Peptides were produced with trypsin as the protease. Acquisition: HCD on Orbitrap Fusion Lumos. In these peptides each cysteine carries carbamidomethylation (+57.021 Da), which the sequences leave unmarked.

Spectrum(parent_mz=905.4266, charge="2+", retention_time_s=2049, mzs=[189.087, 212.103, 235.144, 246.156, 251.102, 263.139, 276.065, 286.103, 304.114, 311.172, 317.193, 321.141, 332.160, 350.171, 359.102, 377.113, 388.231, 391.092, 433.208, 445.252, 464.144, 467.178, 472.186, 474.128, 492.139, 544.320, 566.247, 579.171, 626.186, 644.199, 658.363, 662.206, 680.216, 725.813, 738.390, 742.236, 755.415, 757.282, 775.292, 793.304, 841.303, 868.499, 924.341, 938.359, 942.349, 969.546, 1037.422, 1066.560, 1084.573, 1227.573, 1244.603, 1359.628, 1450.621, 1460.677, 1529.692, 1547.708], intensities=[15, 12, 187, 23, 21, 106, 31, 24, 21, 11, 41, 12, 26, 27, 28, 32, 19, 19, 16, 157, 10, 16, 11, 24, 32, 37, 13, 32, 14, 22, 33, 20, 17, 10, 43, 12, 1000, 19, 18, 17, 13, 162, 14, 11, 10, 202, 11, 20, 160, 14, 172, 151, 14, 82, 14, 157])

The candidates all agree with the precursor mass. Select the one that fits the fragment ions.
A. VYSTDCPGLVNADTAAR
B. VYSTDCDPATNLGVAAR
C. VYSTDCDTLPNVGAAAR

The peptide is VYSTDCDTLPNVGAAAR (C).

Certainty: 0.99
Peak annotations:
246.156 y2+
317.193 y3+
388.231 y4+
445.252 y5+
544.320 y6+
658.363 y7+
755.415 y8+
868.499 y9+
969.546 y10+
1084.573 y11+
1244.603 y12+
1359.628 y13+
1460.677 y14+
1547.708 y15+
263.139 b2+
350.171 b3+
566.247 b5+
841.303 b7+
942.349 b8+
738.390 y8-NH3+
1066.560 y11-H2O+
1227.573 y12-NH3+
1529.692 y15-H2O+
332.160 b3-H2O+
433.208 b4-H2O+
924.341 b8-H2O+
1037.422 b9-H2O+
235.144 a2+
189.087 int. ST
212.103 int. PN
251.102 int. YS
276.065 int. DC
286.103 int. STD-H2O
304.114 int. STD
311.172 int. PNV
359.102 int. TDC-H2O
377.113 int. TDC
391.092 int. DCD
464.144 int. STDC
467.178 int. YSTD
492.139 int. TDCD